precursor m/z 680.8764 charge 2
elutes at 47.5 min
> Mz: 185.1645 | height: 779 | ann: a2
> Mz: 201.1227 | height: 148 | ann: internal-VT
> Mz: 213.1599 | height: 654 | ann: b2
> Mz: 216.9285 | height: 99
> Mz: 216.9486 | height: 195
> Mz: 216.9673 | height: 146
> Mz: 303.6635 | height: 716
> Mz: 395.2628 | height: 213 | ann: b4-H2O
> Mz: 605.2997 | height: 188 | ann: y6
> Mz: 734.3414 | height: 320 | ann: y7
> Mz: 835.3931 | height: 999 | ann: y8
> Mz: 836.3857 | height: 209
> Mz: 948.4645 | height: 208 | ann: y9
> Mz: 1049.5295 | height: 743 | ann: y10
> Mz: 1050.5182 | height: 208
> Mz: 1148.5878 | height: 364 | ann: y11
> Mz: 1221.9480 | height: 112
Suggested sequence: LVVTITESGNTAR (secure, 99%)
Chemical formula: C57H101N17O21
Mass error: +1.8 ppm
Explained intensity: 73%
Bond coverage: 6 of 12
From protein: Pyruvate kinase (pyk, A0AAX1K3G1)
Neutral mass: 1359.738 Da

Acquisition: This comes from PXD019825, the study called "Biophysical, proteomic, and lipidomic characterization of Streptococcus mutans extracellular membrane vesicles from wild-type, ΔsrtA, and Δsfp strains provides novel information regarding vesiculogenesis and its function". The sample under study is from Streptococcus mutans serotype C. Sample conditions: material: cytoplasmic membrane; medium: Terleckyj defined medium; genotype: wild type. The peptides come from proteins digested with trypsin. Tandem mass spectra were obtained on Q Exactive HF.